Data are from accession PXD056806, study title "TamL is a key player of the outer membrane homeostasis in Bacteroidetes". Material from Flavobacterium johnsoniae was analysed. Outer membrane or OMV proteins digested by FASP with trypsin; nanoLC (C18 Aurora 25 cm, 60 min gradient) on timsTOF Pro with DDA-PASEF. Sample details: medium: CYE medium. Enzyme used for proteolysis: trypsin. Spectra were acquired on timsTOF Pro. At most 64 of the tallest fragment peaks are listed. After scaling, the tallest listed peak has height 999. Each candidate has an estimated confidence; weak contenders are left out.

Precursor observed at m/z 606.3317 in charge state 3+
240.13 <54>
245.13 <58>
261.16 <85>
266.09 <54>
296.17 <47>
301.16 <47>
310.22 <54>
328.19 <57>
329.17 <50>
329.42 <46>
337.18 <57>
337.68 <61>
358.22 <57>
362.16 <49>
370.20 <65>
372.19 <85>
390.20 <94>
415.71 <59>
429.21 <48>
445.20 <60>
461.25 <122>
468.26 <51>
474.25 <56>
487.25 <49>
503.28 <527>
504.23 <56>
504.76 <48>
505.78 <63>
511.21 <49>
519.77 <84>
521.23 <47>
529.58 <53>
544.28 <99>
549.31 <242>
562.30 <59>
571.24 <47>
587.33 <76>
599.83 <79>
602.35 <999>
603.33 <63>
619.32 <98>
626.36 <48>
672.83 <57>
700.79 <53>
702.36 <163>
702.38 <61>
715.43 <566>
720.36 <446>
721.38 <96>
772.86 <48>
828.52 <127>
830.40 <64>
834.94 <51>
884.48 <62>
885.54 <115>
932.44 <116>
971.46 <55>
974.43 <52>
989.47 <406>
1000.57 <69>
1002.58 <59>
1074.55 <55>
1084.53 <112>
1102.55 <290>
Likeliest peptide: ETLM[Oxidation]NIVREIVNELK
ID confidence: 90%
Formula: C78H137N21O26S
Monoisotopic mass: 1815.9764 Da
Mass error: -1.7 ppm
Backbone bonds with an ion: 5 of 14
From protein: AraC-type DNA-binding protein (SAMN05444388_104396, A0A1M5N2A7)
Residues: 127-141
Order not shown by the fragments: E1-V7, N12-K15
Ions assigned: 602.35 = y5; 715.43 = y6; 503.28 = y4; 1102.55 = b9; 1084.53 = b9-H2O; 1000.57 = y8; 358.22 = y6^2; 1074.55 = a9; 487.25 = b8^2